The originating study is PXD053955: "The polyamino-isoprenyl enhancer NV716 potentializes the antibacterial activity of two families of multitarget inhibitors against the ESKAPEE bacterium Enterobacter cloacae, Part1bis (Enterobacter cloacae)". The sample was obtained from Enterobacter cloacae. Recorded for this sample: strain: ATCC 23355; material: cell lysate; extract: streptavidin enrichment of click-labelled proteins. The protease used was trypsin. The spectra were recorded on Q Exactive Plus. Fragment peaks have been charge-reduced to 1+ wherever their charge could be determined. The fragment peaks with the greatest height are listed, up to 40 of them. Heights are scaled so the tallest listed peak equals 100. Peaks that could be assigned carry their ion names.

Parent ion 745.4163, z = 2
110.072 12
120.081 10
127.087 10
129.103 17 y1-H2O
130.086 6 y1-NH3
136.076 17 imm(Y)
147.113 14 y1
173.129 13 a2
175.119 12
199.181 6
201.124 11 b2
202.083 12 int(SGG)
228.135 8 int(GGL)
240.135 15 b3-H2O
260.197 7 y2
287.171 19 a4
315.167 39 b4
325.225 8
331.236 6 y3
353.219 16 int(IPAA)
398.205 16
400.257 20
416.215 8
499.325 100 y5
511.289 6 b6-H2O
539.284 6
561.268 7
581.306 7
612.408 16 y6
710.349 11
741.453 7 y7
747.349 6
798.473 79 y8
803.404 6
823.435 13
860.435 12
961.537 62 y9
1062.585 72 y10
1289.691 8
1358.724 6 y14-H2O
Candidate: LSGGLTYGEIPAAIK (0.99)
PTMs: none | Chemical formula: C68H112N16O21 | Precursor error: -0.5 ppm | Cleavages seen: 11 of 14 | Order not fixed by the main ion series: L1-S2, P11-A12